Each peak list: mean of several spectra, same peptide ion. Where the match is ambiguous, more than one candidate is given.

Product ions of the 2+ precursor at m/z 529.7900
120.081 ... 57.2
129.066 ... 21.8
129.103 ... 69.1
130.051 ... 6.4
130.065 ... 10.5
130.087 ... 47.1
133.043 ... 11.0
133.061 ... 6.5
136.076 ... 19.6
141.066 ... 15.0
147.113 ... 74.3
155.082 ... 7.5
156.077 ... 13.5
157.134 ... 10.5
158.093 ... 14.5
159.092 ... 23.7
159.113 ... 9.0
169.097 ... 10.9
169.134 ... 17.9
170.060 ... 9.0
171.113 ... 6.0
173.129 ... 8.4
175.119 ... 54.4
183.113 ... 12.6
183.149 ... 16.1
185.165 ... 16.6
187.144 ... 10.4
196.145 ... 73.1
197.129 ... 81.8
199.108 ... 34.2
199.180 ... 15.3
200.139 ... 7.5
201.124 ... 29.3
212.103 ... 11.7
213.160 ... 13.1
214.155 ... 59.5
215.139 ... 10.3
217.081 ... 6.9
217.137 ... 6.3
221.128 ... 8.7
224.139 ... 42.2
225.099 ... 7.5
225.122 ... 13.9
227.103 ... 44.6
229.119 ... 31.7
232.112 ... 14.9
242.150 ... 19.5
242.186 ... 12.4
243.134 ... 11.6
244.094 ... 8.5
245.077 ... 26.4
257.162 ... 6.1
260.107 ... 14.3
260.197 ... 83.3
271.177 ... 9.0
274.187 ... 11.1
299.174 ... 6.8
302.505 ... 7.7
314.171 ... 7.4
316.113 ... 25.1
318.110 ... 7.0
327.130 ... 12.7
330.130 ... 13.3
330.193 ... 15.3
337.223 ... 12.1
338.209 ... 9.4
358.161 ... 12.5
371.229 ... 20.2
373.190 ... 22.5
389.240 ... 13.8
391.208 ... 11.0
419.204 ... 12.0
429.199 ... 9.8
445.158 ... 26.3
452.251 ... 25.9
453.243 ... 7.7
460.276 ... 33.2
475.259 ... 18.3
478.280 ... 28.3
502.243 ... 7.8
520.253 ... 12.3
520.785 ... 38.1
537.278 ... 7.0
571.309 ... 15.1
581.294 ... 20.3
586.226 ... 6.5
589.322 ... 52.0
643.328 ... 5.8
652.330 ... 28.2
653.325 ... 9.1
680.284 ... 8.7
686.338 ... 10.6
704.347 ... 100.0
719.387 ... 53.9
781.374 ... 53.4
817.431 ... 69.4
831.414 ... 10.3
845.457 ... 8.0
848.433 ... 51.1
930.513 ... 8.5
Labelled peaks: y1 +K = 147.113, y2 +L = 260.197, y3 +E = 389.240, y4 +A = 460.276, y5 +E = 589.322, y6 +D = 704.347, y7 +L = 817.431, y8 +L = 930.513, b2 +QL = 242.150, y1-H2O = 129.103, y1-NH3 = 130.087, y2-H2O = 242.186, y3-H2O = 371.229, y5-H2O = 571.309, y6-H2O = 686.338, b2-H2O = 224.139, b2-NH3 = 225.122, b3-H2O = 337.223, b3-NH3 = 338.209, b4-H2O = 452.251, b5-H2O = 581.294, b6-H2O = 652.330, b7-H2O = 781.374, a2 = 214.155, precursor-H2O(2+) = 520.785, int. AEL = 314.171, int. DEA = 316.113, int. EAE = 330.130, int. LDE = 358.161, int. LDEA = 429.199, int. DEAE = 445.158, b6-H2O 13C = 653.325
Rank 1: QLLDEAELK (high, 99%)
Mods: none; Formula: C46H79N11O17; Share of listed intensity explained: 46%; Bond coverage: 8 of 8; Protein match: Recombination-associated protein RdgC (rdgC, P36767); Organism: Escherichia coli

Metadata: Derived from Escherichia coli. Fragmentation used: HCD.